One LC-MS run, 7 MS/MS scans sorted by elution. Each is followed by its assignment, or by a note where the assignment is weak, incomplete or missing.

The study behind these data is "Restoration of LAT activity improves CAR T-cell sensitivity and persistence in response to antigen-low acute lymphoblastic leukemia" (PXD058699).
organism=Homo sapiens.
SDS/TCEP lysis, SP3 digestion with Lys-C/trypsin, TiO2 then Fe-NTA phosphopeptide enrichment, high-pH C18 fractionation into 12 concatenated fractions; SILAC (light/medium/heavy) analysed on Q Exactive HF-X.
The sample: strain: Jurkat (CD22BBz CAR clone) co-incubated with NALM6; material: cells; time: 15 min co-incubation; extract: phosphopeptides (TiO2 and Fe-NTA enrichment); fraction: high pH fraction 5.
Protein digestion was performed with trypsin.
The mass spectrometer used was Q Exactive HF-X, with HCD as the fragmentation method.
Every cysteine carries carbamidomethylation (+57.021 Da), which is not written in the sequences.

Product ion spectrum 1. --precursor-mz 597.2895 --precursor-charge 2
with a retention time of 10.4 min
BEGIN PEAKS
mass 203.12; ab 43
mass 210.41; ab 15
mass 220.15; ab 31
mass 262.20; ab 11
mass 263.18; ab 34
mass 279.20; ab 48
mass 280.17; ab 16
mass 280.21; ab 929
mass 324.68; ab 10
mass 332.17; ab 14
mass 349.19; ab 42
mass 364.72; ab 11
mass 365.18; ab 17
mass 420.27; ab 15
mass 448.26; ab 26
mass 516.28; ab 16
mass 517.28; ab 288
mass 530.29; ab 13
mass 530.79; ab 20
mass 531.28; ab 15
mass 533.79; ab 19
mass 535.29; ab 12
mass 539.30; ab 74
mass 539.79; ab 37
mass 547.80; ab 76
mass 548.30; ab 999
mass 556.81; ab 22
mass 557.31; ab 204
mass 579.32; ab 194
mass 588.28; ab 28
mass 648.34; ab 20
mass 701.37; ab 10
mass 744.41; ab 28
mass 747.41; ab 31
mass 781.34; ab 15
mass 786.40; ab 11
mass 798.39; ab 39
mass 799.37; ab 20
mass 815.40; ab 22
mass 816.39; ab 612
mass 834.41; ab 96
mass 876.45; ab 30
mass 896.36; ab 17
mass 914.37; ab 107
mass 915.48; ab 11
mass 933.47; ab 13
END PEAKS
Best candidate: GR[Label:13C(6)]EVS[Phospho]PSDVR[Label:13C(6)]
Confidence in the match: 98%
Theoretical neutral mass: 1192.5640 Da
Fragment ions:
203.12,b2-NH3
220.15,b2
262.20,y2-H2O
263.18,y2-NH3
280.21,y2
324.68,y6-H3PO4^2+
332.17,b3-NH3
349.19,b3
420.27,a4
448.26,b4
517.28,b5-H3PO4
548.30,prec-H3PO4^2+
579.32,y5
588.28,prec-H2O^2+
648.34,y6-H3PO4
701.37,b7-H3PO4
747.41,y7-H3PO4
816.39,b8-H3PO4
876.45,y8-H3PO4
896.36,b8-H2O
914.37,b8

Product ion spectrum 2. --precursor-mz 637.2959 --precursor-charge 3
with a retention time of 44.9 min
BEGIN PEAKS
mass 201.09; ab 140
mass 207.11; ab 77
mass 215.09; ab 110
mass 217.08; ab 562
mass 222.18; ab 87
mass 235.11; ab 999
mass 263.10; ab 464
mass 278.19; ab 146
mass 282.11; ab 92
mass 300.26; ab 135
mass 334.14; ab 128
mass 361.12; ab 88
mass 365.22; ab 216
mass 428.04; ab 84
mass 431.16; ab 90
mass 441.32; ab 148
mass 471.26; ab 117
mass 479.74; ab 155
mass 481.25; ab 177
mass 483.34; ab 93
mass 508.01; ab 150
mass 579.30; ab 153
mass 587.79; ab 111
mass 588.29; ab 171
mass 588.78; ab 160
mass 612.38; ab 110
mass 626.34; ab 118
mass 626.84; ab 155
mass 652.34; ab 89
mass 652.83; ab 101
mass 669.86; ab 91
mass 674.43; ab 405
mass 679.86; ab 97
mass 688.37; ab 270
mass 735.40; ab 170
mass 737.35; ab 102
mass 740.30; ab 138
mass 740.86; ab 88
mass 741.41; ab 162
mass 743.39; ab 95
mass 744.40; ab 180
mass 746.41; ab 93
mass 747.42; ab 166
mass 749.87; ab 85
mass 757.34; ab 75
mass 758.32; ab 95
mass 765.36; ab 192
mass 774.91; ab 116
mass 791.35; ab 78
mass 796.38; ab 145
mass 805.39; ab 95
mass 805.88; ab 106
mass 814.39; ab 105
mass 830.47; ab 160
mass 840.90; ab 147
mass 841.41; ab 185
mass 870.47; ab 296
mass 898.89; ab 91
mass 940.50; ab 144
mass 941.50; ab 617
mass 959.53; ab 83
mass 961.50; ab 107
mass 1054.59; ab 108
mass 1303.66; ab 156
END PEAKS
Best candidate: IAECSS[Phospho]QLAEEEEK[Label:2H(4)]AK[Label:2H(4)]
Confidence in the match: 90%
Next best: IAECS[Phospho]SQLAEEEEK[Label:2H(4)]AK[Label:2H(4)] (10%)
Same sequence; the site is what is uncertain.
Theoretical neutral mass: 1908.8628 Da
Fragment ions under the best match:
222.18,y2
361.12,int AEC
471.26,y8^2+
483.34,y4
612.38,y5
626.34,y11-H3PO4^2+
626.84,y11-H3PO4^2+ iso1
669.86,y12-H3PO4^2+
741.41,y6
749.87,y13-H3PO4^2+
758.32,b7-H3PO4
814.39,y14-H3PO4^2+
870.47,y7
898.89,y15^2+
941.50,y8
1054.59,y9

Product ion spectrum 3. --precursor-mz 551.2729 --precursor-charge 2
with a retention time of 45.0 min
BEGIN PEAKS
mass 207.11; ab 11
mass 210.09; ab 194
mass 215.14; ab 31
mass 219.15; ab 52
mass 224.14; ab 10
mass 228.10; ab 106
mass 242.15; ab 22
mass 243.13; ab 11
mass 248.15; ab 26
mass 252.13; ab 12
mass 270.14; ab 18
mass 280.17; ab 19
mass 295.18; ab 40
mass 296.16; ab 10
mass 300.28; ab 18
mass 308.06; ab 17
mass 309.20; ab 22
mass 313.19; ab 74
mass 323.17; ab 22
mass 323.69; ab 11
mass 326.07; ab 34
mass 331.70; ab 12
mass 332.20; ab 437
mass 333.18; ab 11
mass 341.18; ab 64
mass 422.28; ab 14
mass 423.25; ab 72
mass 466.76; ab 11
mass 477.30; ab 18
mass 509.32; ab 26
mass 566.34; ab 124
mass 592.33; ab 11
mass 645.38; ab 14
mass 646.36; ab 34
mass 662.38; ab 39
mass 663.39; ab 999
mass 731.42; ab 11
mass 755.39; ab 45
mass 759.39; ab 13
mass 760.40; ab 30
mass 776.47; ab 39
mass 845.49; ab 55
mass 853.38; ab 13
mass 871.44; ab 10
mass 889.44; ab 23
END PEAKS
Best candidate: ASS[Phospho]LPGSLQR[Label:13C(6)]
Confidence in the match: 95%
Theoretical neutral mass: 1100.5323 Da
Fragment ions:
228.10,b3-H3PO4
242.15,int LQ
308.06,b3-H2O
309.20,y2
326.07,b3
332.20,y6^2+
341.18,b4-H3PO4
422.28,y3
423.25,y8-H3PO4^2+
466.76,y9-H3PO4^2+
509.32,y4
566.34,y5
645.38,y6-H2O
646.36,y6-NH3
663.39,y6
776.47,y7
845.49,y8-H3PO4

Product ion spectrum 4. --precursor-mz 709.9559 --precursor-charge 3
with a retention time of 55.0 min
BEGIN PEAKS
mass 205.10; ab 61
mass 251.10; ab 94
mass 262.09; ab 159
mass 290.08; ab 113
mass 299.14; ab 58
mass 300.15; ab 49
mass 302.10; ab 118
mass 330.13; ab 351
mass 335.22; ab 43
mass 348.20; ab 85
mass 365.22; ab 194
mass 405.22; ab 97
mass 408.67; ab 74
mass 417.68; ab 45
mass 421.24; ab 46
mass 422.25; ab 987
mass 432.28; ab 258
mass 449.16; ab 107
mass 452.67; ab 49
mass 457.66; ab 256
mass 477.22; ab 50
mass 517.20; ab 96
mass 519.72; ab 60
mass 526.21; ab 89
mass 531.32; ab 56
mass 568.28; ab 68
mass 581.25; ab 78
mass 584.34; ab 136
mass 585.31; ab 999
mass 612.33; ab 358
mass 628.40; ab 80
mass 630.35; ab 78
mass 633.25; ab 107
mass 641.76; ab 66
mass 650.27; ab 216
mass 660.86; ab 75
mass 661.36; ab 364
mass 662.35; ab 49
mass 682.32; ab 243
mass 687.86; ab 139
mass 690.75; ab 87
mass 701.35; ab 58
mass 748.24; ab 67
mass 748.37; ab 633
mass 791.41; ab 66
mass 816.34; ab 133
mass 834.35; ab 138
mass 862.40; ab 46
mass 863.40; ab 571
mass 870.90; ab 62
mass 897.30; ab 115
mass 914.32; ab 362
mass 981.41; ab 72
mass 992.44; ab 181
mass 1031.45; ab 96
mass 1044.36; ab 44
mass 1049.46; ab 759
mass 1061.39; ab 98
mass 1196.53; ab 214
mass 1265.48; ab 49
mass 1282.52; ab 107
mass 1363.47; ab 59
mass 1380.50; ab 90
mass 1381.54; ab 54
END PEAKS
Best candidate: CEER[Label:13C(6)]S[Phospho]PSFGEDYYGPSR[Label:13C(6)]
Confidence in the match: 99%
Theoretical neutral mass: 2126.8444 Da
Fragment ions:
205.10,int FG
262.09,a2
290.08,b2
302.10,int GED
330.13,int R[Label:13C(6)]S[Phospho]
348.20,y3-NH3
365.22,y3
405.22,y4-NH3
417.68,b7-H3PO4^2+
422.25,y4
457.66,b7-H2O^2+
519.72,b9-H3PO4^2+
568.28,y5-NH3
581.25,b4
585.31,y5
641.76,b11-H3PO4^2+
650.27,b5-H3PO4
690.75,b11^2+
748.24,b5
748.37,y6
834.35,b7-H3PO4
863.40,y7
870.90,y15-H3PO4^2+
914.32,b7-H2O
981.41,b8-H3PO4
992.44,y8
1031.45,y9-H2O
1049.46,y9
1061.39,b8-H2O
1196.53,y10
1282.52,b11-H3PO4
1363.47,b11-NH3
1380.50,b11

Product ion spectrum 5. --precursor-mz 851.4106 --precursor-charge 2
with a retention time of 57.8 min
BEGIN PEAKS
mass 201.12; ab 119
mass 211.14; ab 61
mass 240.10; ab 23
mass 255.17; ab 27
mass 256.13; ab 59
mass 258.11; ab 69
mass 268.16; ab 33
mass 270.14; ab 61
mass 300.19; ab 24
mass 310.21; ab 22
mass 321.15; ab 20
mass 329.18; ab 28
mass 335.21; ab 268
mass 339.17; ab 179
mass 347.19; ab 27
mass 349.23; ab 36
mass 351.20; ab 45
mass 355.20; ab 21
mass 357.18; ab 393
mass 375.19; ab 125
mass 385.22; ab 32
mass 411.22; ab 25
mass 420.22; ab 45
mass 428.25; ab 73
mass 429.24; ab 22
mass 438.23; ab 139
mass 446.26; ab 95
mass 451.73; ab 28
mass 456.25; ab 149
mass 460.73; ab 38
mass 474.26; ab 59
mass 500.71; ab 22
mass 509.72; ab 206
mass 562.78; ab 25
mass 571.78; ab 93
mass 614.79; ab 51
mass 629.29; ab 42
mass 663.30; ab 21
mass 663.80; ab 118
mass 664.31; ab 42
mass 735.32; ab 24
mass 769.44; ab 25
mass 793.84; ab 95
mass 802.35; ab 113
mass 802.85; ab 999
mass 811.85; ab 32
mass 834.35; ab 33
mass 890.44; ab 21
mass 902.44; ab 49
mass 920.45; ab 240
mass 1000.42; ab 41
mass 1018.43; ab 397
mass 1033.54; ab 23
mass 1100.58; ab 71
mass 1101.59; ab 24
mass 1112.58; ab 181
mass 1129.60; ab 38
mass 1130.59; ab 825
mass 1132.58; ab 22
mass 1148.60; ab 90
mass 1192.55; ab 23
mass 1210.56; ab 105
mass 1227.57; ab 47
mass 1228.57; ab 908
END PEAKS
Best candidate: VTSSVPLPSGSTSS[Phospho]PGR[Label:13C(6)]
Confidence in the match: 65%
Next best: VTSSVPLPSGSTS[Phospho]SPGR[Label:13C(6)] (10%); VTSSVPLPSGS[Phospho]TSSPGR[Label:13C(6)] (5%); VTSSVPLPSGST[Phospho]SSPGR[Label:13C(6)] (5%)
Same sequence; the site is what is uncertain.
Fragment ions under the best match:
201.12,b2
211.14,int PL
270.14,b3-H2O
310.21,int VPL
335.21,y3
347.19,a4
355.20,int LPSG
357.18,b4-H2O
375.19,b4
446.26,a5
456.25,b5-H2O
460.73,y10-H3PO4^2+
474.26,b5
500.71,y10-H2O^2+
509.72,y10^2+
614.79,y12^2+
834.35,y8
920.45,y10-H3PO4
1000.42,y10-H2O
1018.43,y10
1033.54,y11-H3PO4
1130.59,y12-H3PO4
1210.56,y12-H2O
1228.57,y12

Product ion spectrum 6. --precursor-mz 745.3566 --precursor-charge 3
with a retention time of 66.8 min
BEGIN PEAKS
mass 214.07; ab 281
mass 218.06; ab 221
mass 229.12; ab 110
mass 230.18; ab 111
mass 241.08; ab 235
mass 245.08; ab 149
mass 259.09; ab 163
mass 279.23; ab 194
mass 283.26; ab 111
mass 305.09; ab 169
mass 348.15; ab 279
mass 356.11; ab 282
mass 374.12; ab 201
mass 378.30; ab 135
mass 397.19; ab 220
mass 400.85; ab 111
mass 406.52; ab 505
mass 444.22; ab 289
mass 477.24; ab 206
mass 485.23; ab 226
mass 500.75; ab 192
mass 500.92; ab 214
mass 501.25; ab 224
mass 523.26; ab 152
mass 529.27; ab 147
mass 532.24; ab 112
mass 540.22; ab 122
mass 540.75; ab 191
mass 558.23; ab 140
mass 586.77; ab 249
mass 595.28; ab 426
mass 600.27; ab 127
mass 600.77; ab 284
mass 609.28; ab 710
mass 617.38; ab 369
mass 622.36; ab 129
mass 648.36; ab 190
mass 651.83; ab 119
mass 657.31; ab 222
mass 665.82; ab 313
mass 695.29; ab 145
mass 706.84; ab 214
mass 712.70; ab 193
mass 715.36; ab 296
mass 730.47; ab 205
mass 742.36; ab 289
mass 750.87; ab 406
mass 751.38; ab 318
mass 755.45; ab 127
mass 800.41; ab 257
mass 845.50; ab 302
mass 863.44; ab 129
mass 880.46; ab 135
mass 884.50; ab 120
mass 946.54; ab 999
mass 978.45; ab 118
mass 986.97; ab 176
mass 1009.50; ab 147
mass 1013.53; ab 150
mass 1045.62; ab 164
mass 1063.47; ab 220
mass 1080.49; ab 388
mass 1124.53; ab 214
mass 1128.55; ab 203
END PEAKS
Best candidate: K[Label:2H(4)]PTDGAS[Phospho]SSNCVTDISHLVR[Label:13C(6)]
Confidence in the match: 25%
Next best: K[Label:2H(4)]PT[Phospho]DGASSSNCVTDISHLVR[Label:13C(6)] (20%); K[Label:2H(4)]PTDGASSS[Phospho]NCVTDISHLVR[Label:13C(6)] (20%); K[Label:2H(4)]PTDGASS[Phospho]SNCVTDISHLVR[Label:13C(6)] (20%); another sequence or form (15%)
Same sequence; the site is what is uncertain.
Fragment ions under the best match:
230.18,b2
617.38,y5
651.83,y11-NH3^2+
695.29,b13^2+
712.70,prec-H3PO4^3+
730.47,y6
845.50,y7
946.54,y8
1045.62,y9

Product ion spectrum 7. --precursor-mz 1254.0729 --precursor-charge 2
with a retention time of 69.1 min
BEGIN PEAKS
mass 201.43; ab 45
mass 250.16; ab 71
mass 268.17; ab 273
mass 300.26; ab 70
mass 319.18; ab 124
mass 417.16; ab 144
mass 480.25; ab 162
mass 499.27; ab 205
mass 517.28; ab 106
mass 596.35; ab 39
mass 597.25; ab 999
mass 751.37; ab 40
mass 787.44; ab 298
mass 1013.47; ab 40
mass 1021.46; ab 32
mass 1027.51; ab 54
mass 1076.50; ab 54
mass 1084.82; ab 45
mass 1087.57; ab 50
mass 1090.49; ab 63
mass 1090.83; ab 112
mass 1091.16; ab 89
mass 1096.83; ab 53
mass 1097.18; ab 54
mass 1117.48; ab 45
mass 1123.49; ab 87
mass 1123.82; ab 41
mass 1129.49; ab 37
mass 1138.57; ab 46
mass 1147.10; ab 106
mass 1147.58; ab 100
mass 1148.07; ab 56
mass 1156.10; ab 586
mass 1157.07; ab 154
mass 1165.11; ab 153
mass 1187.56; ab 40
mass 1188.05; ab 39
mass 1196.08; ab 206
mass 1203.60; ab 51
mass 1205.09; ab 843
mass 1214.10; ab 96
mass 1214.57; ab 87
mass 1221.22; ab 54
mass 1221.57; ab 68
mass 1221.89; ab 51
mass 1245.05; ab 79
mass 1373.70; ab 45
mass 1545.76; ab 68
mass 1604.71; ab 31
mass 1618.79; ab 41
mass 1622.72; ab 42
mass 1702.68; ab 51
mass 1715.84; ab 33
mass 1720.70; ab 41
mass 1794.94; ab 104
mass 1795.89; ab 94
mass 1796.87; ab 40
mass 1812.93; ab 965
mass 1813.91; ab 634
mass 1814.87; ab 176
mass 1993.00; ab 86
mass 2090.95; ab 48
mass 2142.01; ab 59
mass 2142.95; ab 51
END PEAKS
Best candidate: SR[Label:13C(6)]S[Phospho]PT[Phospho]PPSSAGLGSNSAPPIPDSR[Label:13C(6)]
Confidence in the match: 80%
Next best: S[Phospho]R[Label:13C(6)]SPT[Phospho]PPSSAGLGSNSAPPIPDSR[Label:13C(6)] (5%)
Same sequence; the site is what is uncertain.
Fragment ions under the best match:
250.16,b2
268.17,y2
319.18,b3-H3PO4
417.16,b3
480.25,y4
597.25,b5-H3PO4
787.44,y7
1129.49,y22^2+
1203.60,y12
1205.09,prec-H3PO4^2+
1245.05,prec-H2O^2+
1373.70,y14
1618.79,y17
1622.72,b17-H3PO4
1702.68,b17-H2O
1715.84,y18
1720.70,b17
1794.94,y19-H2O
1795.89,y19-NH3
1812.93,y19
1993.00,y21-H3PO4
2090.95,y21
2142.01,b22-H3PO4